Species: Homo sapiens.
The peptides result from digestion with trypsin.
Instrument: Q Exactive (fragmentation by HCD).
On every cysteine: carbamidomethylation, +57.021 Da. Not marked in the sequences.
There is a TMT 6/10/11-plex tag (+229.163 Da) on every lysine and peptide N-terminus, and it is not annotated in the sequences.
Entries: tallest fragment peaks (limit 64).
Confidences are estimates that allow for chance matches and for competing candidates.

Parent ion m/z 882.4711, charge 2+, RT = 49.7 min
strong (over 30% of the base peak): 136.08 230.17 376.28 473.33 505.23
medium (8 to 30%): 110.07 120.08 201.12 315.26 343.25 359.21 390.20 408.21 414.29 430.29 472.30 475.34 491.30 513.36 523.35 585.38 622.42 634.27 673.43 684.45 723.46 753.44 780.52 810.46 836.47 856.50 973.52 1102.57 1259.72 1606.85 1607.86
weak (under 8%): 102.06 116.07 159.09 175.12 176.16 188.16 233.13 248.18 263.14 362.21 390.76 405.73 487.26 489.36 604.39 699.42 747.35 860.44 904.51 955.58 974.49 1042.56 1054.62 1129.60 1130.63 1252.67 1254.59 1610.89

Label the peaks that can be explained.
102.06 is immonium E, 159.09 is immonium W, 230.17 is cleaved tag, 362.21 is a1, 376.28 is y1, 390.20 is b1, 491.30 is y2, 505.23 is b2, 604.39 is y3, 634.27 is b3, 747.35 is b4, 860.44 is b5, 904.51 is y5, 974.49 is b6, 1259.72 is y8

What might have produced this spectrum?
CN[Deamidated]EIINWLDK
Probability correct: 99%

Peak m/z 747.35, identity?
Identity of m/z 747.35: b4 - the first 4 residues (CNEI), charge 1+.

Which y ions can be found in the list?
y1, y2, y3, y5 and y8.

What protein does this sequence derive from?
Heat shock cognate 71 kDa protein (HSPA8, P11142), residues 574 to 583.

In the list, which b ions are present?
b1, b2, b3, b4, b5 and b6.